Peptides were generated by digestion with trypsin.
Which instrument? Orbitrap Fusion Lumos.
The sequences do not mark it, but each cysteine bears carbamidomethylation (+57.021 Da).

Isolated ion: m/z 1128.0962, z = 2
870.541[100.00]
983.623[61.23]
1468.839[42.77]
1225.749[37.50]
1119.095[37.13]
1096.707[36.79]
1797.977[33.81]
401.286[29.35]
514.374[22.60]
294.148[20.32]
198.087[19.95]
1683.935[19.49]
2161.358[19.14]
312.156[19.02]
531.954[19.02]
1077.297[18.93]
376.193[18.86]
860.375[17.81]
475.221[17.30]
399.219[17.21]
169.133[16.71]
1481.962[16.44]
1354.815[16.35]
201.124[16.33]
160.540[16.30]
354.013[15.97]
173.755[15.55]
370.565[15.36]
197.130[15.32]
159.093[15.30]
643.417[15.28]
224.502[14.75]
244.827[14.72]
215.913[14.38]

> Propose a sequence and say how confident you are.
QSLENSQNEELLGAVEIILR
Estimated probability: 99%

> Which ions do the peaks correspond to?
y3 +ILR	401.29
y4 +I	514.37
y5 +E	643.42
y8 +GAV	870.54
y9 +L	983.62
y10 +L	1096.71
y11 +E	1225.75
y12 +E	1354.82
y13 +N	1468.84
y15 +SQ	1683.94
y16 +N	1797.98
b2-H2O	198.09
b3-NH3	312.16
precursor-H2O^2	1119.10
int SL	201.12

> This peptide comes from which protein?
Guanine nucleotide exchange factor, putative (EHI_182740, C4LV55), residues 186 to 205.

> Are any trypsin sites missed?
No.